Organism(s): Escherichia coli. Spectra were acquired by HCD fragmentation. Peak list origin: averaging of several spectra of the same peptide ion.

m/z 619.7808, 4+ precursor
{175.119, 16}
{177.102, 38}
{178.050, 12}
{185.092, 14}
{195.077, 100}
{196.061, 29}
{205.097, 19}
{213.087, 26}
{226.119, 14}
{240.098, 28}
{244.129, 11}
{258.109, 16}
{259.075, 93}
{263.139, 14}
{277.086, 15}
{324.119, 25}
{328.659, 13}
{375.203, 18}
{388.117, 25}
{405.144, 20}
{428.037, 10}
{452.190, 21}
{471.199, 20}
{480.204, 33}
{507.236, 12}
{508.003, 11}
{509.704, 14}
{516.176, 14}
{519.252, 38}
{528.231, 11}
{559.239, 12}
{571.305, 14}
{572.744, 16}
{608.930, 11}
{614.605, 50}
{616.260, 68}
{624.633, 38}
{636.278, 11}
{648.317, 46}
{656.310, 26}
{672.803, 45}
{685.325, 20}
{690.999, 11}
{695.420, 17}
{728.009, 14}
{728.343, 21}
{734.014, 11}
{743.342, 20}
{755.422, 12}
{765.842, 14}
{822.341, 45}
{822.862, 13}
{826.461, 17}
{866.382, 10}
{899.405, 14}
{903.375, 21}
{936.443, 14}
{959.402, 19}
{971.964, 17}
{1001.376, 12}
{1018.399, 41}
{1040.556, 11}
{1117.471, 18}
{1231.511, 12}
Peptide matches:
1. EM(ox)EQAGLRPSLMVDC(cam)SHGNSNK 90%
Mods: oxidation on M2 and carbamidomethylation on C15; Chemical formula: C98H162N32O37S3; Calculated monoisotopic mass: 2475.0941 Da; Protein match: Phospho-2-dehydro-3-deoxyheptonate aldolase, Tyr-sensitive (aroF, P00888); Residues: 253-274; Species: Escherichia coli; Order not fixed by the main ion series: E1-M2, G6-M12, G18-K22
Peak labels: 259.075 [b2-H2O], 648.317 [y18+++], 1018.399 [y9], 624.633 [y17+++], 519.252 [y5], 240.098 [int(EQ-H2O)], 213.087 [b2-CH4SO], 656.310 [y6], 388.117 [b3-H2O], 452.190 [y8++], 903.375 [y8], 405.144 [int(M(ox)EQ)], 743.342 [y7], 1117.471 [y10], 971.964 [y18++], 258.109 [int(EQ)], 277.086 [b2], 509.704 [y9++], 936.443 [y17++], 516.176 [b4-H2O], 185.092 [int(PS)], 328.659 [y6++], 559.239 [y10++], 1001.376 [y9-NH3], 690.999 [y19+++], 734.014 [y20+++], 244.129 [y2-NH3]